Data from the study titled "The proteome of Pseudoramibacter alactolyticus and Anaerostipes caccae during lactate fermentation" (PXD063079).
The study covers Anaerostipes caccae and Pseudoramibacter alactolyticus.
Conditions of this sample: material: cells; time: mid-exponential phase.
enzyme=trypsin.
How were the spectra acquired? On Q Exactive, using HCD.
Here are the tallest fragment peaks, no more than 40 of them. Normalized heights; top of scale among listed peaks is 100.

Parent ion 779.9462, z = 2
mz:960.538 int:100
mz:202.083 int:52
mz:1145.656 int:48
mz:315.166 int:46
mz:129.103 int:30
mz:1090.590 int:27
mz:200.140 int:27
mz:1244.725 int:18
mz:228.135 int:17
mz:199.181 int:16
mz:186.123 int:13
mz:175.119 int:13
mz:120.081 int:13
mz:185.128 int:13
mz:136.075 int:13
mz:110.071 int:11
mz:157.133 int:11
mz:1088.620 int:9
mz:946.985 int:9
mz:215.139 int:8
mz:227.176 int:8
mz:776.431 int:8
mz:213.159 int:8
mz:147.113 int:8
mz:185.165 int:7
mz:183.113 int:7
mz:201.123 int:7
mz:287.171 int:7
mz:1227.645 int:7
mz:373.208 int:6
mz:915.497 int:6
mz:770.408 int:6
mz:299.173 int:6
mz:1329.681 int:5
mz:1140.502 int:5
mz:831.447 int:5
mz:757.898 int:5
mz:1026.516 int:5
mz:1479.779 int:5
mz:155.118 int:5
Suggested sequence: SNIVGKPMSMLLLR, 0.90
Modified residues: none
Molecular formula: C68H123N19O18S2
Monoisotopic mass: 1557.8735 Da
Precursor error: +2.8 ppm
From protein: Bifunctional protein FolD (folD, B0MJ49)
Location: 166-179
Protein's organism: Anaerostipes caccae
Precursor neutral mass: 1557.878 Da
Fragment ions: y(1) 175.12 | y(8) 960.54 | y(10) 1145.66 | y(11) 1244.73 | b(2) 202.08 | b(3) 315.17 | a(3) 287.17 | IV-CO internal 185.17 | GK internal 186.12 | LL-CO internal 199.18 | NI-CO internal 200.14 | IV internal 213.16 | LL internal 227.18 | NI internal 228.14